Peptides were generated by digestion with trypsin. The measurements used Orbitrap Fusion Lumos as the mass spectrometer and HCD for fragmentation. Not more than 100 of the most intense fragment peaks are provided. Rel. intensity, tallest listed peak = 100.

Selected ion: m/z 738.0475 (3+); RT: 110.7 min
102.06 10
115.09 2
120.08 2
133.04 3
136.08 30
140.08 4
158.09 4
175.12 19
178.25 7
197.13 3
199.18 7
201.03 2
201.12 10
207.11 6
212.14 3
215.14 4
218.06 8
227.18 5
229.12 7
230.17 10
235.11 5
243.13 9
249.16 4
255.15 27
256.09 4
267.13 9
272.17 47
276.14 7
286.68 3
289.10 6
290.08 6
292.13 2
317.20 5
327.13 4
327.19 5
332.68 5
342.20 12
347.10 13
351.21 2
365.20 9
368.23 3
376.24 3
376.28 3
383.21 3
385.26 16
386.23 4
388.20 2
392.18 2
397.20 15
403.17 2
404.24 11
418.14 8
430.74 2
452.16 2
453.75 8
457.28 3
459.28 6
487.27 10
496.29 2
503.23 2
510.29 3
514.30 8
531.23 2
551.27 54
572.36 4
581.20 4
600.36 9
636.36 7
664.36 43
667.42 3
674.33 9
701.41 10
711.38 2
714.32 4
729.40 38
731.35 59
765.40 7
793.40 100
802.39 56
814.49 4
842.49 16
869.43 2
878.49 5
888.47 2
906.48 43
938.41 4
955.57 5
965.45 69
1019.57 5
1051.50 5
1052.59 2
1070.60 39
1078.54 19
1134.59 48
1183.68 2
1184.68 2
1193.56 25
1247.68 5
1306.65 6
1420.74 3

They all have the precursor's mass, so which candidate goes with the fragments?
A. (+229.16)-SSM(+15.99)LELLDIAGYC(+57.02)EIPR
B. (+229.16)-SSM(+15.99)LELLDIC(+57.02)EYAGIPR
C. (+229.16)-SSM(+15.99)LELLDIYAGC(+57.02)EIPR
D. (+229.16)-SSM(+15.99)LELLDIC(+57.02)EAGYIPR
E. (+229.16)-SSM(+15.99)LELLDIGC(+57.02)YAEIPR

(+229.16)-SSM(+15.99)LELLDIYAGC(+57.02)EIPR, option C. Series b and y, matched ions: 18 for A, 16 for B, 20 for C, 16 for D and 17 for E.

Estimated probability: 99%
Ions assigned:
imm E	102.06
imm C(cam)	133.04
imm Y	136.08
y1-NH3+	158.09
y1+	175.12
int. LL-CO	199.18
int. LD-CO	201.12
int. YA-CO	207.11
int. LE-CO	215.14
int. GC(+57.02)	218.06
int. LL	227.18
int. LD	229.12
intact tag	230.17
int. YA	235.11
int. LE	243.13
y2-NH3+	255.15
y2+	272.17
int. AGC(+57.02)	289.10
int. C(+57.02)E	290.08
int. YAG	292.13
b1+	317.20
int. LLD	342.20
int. GC(+57.02)E	347.10
y3-NH3+	368.23
a2+	376.24
y3+	385.26
b2-H2O+	386.23
int. DIY	392.18
int. C(+57.02)EI	403.17
b2+	404.24
int. AGC(+57.02)E	418.14
int. YAGC(+57.02)	452.16
b3-CH4SO+	487.27
y4-H2O+	496.29
y4+	514.30
b3+	551.27
b4-CH4SO+	600.36
a4+	636.36
b4+	664.36
y5+	674.33
y6-NH3+	714.32
b5-CH4SO+	729.40
y6+	731.35
a5+	765.40
b5+	793.40
y7+	802.39
b6-CH4SO+	842.49
a6+	878.49
b6-H2O+	888.47
b6+	906.48
b7-CH4SO+	955.57
y8+	965.45
b7+	1019.57
b8-CH4SO+	1070.60
y9+	1078.54
b8+	1134.59
b9-CH4SO+	1183.68
b9-CH4SO+ iso1	1184.68
y10+	1193.56
b9+	1247.68
y11+	1306.65